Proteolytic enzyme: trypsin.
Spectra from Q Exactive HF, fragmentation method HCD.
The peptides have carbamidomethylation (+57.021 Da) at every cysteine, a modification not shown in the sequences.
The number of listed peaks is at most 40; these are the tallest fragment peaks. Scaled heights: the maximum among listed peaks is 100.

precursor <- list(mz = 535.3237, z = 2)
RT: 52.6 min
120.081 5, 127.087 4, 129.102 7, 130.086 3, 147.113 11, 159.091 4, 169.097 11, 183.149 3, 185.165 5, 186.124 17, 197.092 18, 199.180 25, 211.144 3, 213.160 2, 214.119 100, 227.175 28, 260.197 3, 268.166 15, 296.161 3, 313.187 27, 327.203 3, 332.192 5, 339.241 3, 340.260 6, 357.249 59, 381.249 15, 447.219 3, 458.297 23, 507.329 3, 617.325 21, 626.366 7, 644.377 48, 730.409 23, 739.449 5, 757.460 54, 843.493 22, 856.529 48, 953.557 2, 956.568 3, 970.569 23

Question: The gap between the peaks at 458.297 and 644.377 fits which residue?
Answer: A gap of 186.080 fits tryptophan (W), residue mass 186.079.

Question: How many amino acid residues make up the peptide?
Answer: Residues: 9.

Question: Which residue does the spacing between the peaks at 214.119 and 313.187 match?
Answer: The gap equals 99.068 and corresponds to valine (V), which has a residue mass of 99.068.

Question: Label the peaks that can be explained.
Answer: y1-H2O+ = 129.102 | y1-NH3+ = 130.086 | y1+ = 147.113 | immonium W = 159.091 | internal PL-CO = 183.149 | internal VL-CO = 185.165 | a2+ = 186.124 | b2-NH3+ = 197.092 | internal PL = 211.144 | internal VL = 213.160 | b2+ = 214.119 | y2+ = 260.197 | b3-NH3+ = 296.161 | b3+ = 313.187 | internal NVL = 327.203 | y3-H2O+ = 339.241 | y3+ = 357.249 | y4+ = 458.297 | y5-H2O+ = 626.366 | y5+ = 644.377 | y6-H2O+ = 739.449 | y6+ = 757.460 | y7+ = 856.529 | y8+ = 970.569

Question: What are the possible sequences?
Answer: VNVLWTPLK
Assignment confidence: very strong, 99%

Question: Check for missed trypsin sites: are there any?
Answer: No missed cleavages.

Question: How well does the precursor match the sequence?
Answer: The calculated m/z comes out at 535.3239, for an error of -0.3 ppm.

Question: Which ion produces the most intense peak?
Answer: Ion b2+ is the peak at m/z 214.119: the first 2 residues (VN), charge 1+.

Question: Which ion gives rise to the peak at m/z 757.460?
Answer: m/z 757.460 is y6+: the last 6 residues (LWTPLK), charge 1+.